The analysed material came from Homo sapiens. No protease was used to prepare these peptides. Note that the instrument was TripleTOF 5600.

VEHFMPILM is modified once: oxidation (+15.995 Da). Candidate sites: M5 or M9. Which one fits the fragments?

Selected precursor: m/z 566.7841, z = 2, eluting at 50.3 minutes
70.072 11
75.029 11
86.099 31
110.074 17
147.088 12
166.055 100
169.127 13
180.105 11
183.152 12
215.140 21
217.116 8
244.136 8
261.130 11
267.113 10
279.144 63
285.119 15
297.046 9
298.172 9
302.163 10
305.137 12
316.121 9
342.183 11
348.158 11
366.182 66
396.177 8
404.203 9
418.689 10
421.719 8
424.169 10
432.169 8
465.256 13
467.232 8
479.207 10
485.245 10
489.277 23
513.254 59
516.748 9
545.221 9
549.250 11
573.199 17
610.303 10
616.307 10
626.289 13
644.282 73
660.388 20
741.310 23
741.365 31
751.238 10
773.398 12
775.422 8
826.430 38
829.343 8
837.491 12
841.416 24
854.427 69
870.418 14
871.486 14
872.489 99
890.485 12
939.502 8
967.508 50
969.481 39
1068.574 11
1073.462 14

Site assignment: M9 (VEHFMPILM[+15.9949]). When tested against y1 at 166.055, b5 at 644.282 and b7 at 854.427, the placement at M9 holds and the placement at M5 does not.

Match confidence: secure
Annotation: 166.055 y1; 644.282 b5; 854.427 b7; 366.182 b3; 279.144 y2; 513.254 b4; 967.508 b8; 826.430 a7; 86.099 immonium L/I; 489.277 y4; 215.140 y2-CH4SO; 110.074 immonium H; 626.289 b5-H2O; 261.130 y2-H2O; 545.221 int EHFM